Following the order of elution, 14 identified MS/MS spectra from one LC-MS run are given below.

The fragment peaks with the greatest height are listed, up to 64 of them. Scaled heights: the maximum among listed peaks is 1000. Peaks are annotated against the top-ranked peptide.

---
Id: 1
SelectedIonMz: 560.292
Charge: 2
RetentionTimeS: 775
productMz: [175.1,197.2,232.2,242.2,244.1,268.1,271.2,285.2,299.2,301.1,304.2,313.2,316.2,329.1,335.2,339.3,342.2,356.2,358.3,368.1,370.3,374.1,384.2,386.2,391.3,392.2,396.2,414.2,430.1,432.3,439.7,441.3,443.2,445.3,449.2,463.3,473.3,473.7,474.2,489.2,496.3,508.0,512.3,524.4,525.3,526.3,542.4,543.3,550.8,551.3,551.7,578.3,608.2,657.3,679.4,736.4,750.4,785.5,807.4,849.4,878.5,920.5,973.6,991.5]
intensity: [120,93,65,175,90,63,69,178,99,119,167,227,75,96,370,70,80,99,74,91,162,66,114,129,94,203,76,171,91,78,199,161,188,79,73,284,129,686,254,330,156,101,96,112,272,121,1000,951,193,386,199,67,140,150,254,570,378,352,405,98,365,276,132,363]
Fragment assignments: b7 (542.4); y7 (736.4); y8 (807.4); precursor-H2O²⁺ (551.3); y9 (878.5); y10²⁺ (489.2); y4 (463.3); y6 (679.4); b4 (313.2); a4 (285.2); b3 (242.2); b6 (441.3); b8 (657.3); b11 (973.6); b5 (384.2); a5 (356.2); y4-H2O (445.3); y5 (578.3)
Candidates, best first:
- AAVAAGTDMGKK, very strong
Cleavages seen: 8 of 11
Stretches of unproven order: M9-K11

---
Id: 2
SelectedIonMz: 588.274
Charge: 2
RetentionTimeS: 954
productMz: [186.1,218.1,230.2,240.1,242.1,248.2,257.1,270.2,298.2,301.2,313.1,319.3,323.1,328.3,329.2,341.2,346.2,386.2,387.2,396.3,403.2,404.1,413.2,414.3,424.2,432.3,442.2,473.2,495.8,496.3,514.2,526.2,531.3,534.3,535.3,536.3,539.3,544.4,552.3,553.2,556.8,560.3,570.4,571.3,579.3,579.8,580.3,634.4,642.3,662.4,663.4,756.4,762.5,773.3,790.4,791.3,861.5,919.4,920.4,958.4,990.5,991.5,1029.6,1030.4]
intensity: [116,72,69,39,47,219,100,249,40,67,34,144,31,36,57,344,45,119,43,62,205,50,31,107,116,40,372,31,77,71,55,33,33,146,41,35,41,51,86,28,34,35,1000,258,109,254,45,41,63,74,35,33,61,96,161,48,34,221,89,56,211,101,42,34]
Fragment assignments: y8 (919.4); y9 (990.5); y4 (403.2); y7 (790.4); y5 (534.3); b4 (386.2); b2 (186.1); precursor-H2O²⁺ (579.3); y9 M+1 (991.5); b3 (257.1); b7 (773.3); y8 M+1 (920.4); y9²⁺ (495.8); y6 (662.4); y2 (218.1); b5-H2O (496.3); b6 (642.3); y3-NH3 (329.2); b9 (958.4); b5 (514.2); y4 M+1 (404.1); y7 M+1 (791.3); y3 (346.2); b4 M+1 (387.2); b10 (1029.6); y5 M+1 (535.3); b3-NH3 (240.1); y3-H2O (328.3); y6 M+1 (663.4); b10 M+1 (1030.4); y10²⁺ (531.3); b7-NH3 (756.4)
Candidates, best first:
- NAAEQQMGQAK, very strong
Cleavages seen: 10 of 10
Stretches of unproven order: none

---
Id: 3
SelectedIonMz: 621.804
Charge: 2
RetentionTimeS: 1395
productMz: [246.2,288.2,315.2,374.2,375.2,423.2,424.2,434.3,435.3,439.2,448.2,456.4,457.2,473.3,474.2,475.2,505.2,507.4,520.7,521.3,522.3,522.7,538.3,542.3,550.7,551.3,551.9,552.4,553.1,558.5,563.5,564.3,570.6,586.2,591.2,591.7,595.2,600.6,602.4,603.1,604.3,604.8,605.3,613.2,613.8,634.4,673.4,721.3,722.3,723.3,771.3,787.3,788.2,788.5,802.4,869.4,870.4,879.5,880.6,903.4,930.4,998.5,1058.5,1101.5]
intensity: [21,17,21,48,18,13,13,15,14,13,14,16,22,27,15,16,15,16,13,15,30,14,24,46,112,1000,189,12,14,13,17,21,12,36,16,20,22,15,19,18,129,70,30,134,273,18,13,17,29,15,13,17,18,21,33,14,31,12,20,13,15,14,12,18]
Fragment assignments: y10²⁺ (550.7); y3 (374.2); y11²⁺ (586.2); y4 (473.3); y2 (246.2)
Candidates, best first:
- AAPTDNAEVQAR, strong
Cleavages seen: 5 of 11
Stretches of unproven order: P3-E8, A11-R12

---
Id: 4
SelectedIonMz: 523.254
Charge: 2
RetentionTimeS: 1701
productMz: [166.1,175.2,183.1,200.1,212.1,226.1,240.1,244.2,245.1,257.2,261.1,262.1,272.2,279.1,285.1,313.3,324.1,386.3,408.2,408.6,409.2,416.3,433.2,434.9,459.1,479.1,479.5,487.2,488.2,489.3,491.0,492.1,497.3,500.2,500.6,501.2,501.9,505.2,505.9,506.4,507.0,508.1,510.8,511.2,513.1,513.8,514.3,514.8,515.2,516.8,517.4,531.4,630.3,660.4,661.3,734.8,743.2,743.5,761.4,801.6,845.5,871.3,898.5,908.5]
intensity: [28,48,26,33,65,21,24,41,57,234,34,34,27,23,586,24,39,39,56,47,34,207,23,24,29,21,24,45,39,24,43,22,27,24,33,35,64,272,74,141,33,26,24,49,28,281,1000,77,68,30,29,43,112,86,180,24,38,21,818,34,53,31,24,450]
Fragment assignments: precursor-H2O²⁺ (514.3); y6 (761.4); b2 (285.1); y7 (908.5); a2 (257.2); y3 (416.3); b5 (630.3); y5 (660.4); y1 (175.2); y4 (531.4); b3 (386.3); b7 (871.3); b4-H2O (497.3)
Candidates, best first:
- HFTEDQLR, very strong
Cleavages seen: 6 of 7
Stretches of unproven order: Q6-L7

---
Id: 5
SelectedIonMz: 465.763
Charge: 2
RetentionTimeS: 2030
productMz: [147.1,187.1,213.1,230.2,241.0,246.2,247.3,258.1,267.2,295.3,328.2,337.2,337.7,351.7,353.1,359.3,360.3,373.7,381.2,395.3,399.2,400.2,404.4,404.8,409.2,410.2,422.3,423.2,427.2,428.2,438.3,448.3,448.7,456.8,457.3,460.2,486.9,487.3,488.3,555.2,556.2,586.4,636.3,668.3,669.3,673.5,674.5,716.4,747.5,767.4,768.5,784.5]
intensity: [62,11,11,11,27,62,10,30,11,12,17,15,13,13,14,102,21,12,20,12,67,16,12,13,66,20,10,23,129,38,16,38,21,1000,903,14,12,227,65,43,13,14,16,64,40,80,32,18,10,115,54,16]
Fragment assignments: precursor-H2O²⁺ (456.8); y4 (487.3); b4-NH3 (427.2); b7-NH3 (767.4); y3 (359.3); y6 (673.5); y4 M+1 (488.3); b6-NH3 (668.3); y2 (246.2); y1 (147.1); b7-NH3 M+1 (768.5); b5-NH3 (555.2); b4-NH3 M+1 (428.2); y6 M+1 (674.5); b2 (258.1); b2-NH3 (241.0); y3 M+1 (360.3); b5-NH3 M+1 (556.2)
Candidates, best first:
- QESVQLVK, very strong
Cleavages seen: 5 of 7
Stretches of unproven order: Q1-E2, S3-V4

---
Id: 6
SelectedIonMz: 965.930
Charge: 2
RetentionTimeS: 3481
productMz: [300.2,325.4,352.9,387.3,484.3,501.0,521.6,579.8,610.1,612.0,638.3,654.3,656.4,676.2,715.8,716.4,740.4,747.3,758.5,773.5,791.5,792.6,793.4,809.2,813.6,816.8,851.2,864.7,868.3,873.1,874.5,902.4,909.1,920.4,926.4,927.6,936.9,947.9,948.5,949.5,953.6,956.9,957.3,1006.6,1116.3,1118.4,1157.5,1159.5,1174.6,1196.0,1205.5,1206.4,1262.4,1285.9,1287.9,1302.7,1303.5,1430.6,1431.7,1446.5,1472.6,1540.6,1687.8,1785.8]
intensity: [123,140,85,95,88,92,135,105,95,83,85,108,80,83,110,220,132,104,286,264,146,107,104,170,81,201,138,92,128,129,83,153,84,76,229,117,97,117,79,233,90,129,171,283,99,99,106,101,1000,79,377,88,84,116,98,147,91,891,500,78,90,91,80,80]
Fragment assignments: y14 (1430.6); y14 M+1 (1431.7); y11 (1205.5); precursor-H2O²⁺ (957.3); y17²⁺ (873.1); b3 (300.2); y14²⁺ (715.8); y6 (747.3); y10 (1118.4); b4 (387.3); b5 (501.0); b16 (1540.6); y11 M+1 (1206.4); b5-NH3 (484.3); b7-NH3 (638.3); b9 (813.6)
Candidates, best first:
- DALSNPGASGNEADQLDEK, very strong
Cleavages seen: 8 of 18
Stretches of unproven order: D1-A2, P6-A8, G10-A13, D14-L16, D17-K19

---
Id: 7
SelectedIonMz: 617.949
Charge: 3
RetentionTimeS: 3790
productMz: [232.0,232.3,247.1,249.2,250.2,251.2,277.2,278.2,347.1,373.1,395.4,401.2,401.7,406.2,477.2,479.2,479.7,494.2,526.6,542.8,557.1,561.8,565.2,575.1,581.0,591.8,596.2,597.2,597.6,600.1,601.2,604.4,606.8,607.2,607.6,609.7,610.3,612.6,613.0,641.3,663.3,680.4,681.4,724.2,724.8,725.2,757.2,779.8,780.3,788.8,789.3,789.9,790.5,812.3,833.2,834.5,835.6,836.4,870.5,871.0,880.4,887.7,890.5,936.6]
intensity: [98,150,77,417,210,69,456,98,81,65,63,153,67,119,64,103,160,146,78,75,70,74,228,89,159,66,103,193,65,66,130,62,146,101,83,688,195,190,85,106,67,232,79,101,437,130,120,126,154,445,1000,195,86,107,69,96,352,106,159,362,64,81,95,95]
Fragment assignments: b2 (277.2); y13²⁺ (788.8); a2 (249.2); y2 (232.3); y4 (494.2); b3 (406.2); y5 (641.3); y10²⁺ (607.2); y12²⁺ (724.2); y3 (347.1); y9²⁺ (542.8)
Candidates, best first:
- IYESM(+15.99)QKPAFM(+15.99)FDGR, very strong
Cleavages seen: 8 of 14
Stretches of unproven order: I1-Y2, S4-M5, K7-F10, G14-R15

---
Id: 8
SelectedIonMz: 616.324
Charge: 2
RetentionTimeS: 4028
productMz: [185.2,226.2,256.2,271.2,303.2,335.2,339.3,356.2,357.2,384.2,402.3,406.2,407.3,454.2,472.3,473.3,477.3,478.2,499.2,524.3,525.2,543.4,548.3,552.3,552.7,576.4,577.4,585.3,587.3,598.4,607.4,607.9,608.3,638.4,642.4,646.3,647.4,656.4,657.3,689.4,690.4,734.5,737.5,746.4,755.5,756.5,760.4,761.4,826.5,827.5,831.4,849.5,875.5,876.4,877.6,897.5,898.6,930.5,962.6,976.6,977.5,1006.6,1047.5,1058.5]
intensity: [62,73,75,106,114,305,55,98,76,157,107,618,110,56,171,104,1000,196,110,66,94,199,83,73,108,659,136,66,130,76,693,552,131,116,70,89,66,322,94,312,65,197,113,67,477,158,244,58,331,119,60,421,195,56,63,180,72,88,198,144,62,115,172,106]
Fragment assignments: y4 (477.3); precursor-H2O²⁺ (607.4); y5 (576.4); y3 (406.2); b8 (755.5); b9 (826.5); b7 (656.4); y6 (689.4); y2 (335.2); y7 (760.4); b6 (543.4); y4 M+1 (478.2); y8 (875.5); b10 (897.5); y10 (1047.5); b5 (472.3); b8 M+1 (756.5); y9 (976.6); y5 M+1 (577.4); b9 M+1 (827.5); b7-H2O (638.4); b8-H2O (737.5); y3 M+1 (407.3); b7 M+1 (657.3); b4 (357.2); b3 (256.2); b10 M+1 (898.6); y10²⁺ (524.3); y6 M+1 (690.4); y9 M+1 (977.5); b2 (185.2); y7 M+1 (761.4); b5-H2O (454.2); y8 M+1 (876.4); b4-H2O (339.3)
Candidates, best first:
- LAATDALVAAC(+57.02)R, very strong
Cleavages seen: 9 of 11
Stretches of unproven order: L1-A2, C11-R12

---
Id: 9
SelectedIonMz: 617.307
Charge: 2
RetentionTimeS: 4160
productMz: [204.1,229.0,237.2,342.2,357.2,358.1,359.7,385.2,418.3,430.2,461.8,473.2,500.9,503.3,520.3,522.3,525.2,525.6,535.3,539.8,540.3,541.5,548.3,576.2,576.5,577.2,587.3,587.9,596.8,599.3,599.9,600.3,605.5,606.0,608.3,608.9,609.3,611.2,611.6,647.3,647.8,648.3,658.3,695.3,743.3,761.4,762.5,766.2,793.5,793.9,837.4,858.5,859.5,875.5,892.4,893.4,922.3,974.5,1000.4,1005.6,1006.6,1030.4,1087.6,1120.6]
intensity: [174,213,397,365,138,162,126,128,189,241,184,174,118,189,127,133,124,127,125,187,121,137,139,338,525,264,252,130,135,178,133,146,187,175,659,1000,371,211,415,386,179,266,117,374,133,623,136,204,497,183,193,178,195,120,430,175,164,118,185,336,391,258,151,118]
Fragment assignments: precursor-H2O²⁺ (608.3); y8 (761.4); y9 (892.4); y7 (647.3); b3 (342.2); y6 (576.2); y10 (1005.6); b10 (1030.4); b5 (587.3); b2 (229.0); y4 (418.3); y10²⁺ (503.3); y9 M+1 (893.4); b4 (473.2); y2 (204.1); b11 (1087.6); y8 M+1 (762.5); y11 (1120.6); b6 (658.3)
Candidates, best first:
- IDLMNAGTDVGK, very strong
Cleavages seen: 9 of 11
Stretches of unproven order: G7-T8, D9-V10

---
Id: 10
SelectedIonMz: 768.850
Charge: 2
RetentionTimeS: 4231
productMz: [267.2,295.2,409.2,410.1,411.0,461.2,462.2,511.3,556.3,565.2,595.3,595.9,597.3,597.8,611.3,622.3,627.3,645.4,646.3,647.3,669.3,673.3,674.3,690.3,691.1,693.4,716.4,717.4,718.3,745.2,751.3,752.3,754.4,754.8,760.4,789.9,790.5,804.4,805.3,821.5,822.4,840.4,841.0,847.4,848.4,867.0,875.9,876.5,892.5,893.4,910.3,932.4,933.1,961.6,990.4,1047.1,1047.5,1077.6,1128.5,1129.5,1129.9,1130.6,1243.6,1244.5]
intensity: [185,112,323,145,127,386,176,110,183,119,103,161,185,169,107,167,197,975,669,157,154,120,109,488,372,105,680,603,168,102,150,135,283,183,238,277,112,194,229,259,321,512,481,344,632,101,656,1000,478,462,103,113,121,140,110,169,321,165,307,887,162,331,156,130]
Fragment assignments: y6 (645.4); y7 (716.4); b6 (690.3); b8 (892.5); y4 (461.2); y8 (847.4); b3 (409.2); y11 (1128.5); b7 (821.5); b7-NH3 (804.4); a2 (267.2); b6-NH3 (673.3); b2 (295.2)
Candidates, best first:
- MYNPALMAPSPGC(+57.02)K, strong
Cleavages seen: 6 of 13
Stretches of unproven order: M1-Y2, P4-L6, P9-S10, P11-K14

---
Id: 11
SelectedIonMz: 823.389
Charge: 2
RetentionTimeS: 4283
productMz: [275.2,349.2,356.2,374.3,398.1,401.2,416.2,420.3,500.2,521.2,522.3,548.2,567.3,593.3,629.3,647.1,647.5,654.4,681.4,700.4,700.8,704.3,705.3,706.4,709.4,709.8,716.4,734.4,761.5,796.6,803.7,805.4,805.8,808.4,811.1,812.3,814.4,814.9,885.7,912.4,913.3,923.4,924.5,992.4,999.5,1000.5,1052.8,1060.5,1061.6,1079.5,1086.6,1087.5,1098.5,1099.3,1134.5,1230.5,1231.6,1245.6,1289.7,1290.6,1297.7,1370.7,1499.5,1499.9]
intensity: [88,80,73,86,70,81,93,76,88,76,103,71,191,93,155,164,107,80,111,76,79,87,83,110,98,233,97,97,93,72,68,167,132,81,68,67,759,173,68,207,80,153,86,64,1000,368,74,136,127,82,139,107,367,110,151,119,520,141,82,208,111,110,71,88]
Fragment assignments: y10 (999.5); precursor-H2O²⁺ (814.4); y10 M+1 (1000.5); y11 (1098.5); y9 (912.4); y5 (567.3); b6-H2O (629.3); y12 (1245.6); b13 (1297.7); a7 (706.4); b6 (647.5); b7-H2O (716.4); b7 (734.4); y10²⁺ (500.2); b11 (1079.5); b4 (401.2); y8-NH3 (808.4); y6 (654.4); y9 M+1 (913.3); y3 (349.2); y4 (420.3); b5 (548.2); b10 (992.4)
Candidates, best first:
- LESAFVSSGNSFASSR, very strong
Cleavages seen: 8 of 15
Stretches of unproven order: L1-A4, S8-N10, S14-R16

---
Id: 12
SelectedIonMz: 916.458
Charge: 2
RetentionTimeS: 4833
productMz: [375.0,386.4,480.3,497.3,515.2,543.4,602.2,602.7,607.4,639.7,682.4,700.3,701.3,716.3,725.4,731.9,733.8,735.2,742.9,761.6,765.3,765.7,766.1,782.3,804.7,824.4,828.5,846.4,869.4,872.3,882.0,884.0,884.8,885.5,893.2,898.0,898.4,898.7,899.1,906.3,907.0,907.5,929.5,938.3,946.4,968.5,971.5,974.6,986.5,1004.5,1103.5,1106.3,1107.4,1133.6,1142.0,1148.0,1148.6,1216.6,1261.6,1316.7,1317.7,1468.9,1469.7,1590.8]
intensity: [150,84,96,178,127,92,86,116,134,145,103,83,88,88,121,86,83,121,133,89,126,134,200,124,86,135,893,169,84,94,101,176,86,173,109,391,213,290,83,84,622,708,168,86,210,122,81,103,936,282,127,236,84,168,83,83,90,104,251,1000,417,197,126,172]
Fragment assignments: y9 (986.5); y7 (828.5); precursor-H2O²⁺ (907.5); b9 (1004.5); y11 (1261.6); b8-H2O (885.5); y14 (1590.8); b7 (846.4); y10 (1133.6); y8 (929.5); b6-NH3 (682.4); a5 (543.4); y5 (602.2)
Candidates, best first:
- IQSLEQFGTPEQVAER, very strong
Cleavages seen: 7 of 15
Stretches of unproven order: I1-Q2, S3-E5, P10-E11, Q12-R16

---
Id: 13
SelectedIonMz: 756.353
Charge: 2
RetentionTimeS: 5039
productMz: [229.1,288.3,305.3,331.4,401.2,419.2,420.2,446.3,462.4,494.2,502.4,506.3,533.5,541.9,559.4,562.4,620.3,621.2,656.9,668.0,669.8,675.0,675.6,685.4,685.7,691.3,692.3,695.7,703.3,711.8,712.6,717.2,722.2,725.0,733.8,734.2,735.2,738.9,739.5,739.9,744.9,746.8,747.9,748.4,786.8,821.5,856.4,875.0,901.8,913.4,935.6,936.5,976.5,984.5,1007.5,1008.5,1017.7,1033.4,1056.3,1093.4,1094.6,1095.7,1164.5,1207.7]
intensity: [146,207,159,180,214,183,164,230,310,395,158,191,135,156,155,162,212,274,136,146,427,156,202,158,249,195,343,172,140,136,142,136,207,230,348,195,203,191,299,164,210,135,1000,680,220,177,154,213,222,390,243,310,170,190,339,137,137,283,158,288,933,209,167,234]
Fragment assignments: y13²⁺ (669.8); b7 (692.3); y4 (462.4); y11 (1093.4); y9 (935.6); b4-H2O (401.2); y6 (620.3); b3-H2O (288.3); y7 (691.3); b5 (506.3); b4 (419.2); y3 (331.4); b8 (821.5); b6-H2O (559.4); y5 (533.5)
Candidates, best first:
- SSMLSADEASAMLAK, very strong
Cleavages seen: 10 of 14
Stretches of unproven order: M3-L4, L13-K15

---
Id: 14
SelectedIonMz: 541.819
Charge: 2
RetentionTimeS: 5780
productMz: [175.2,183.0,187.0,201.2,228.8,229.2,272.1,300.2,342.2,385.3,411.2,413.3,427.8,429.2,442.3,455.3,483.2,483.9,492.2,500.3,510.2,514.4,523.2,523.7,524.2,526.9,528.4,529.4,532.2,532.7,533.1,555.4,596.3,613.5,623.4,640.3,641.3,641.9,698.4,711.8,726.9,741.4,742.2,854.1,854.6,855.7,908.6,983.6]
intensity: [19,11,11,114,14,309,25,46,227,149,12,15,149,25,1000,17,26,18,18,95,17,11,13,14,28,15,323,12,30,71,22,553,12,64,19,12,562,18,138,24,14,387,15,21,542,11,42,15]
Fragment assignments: y4 (442.3); b5 (641.3); y5 (555.4); y7 (854.6); y6 (741.4); b4 (528.4); b2 (229.2); b3 (342.2); y7²⁺ (427.8); y3 (385.3); b6 (698.4); a2 (201.2); a4 (500.3); precursor-H2O²⁺ (532.7); a5 (613.5); b8 (908.6); y1 (175.2); b4 M+1 (529.4); y7 M+1 (855.7)
Candidates, best first:
- VELWIGPIR, very strong
Cleavages seen: 6 of 8
Stretches of unproven order: V1-E2, P7-I8

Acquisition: This one is from Prymnesium parvum. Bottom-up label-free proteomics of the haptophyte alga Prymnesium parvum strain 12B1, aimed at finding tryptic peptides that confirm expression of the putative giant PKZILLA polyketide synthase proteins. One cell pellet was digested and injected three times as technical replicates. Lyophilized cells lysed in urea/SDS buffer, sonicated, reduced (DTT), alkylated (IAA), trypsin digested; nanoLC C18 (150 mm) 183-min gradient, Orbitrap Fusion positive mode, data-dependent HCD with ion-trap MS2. Experimental condition: strain: 12B1; material: lyophilized cell pellet; extract: tryptic peptides (urea/SDS lysate). Proteins were proteolysed with trypsin. Data were collected with CID fragmentation on Orbitrap Fusion. Fragments were measured at unit resolution, so match them within 0.5 m/z.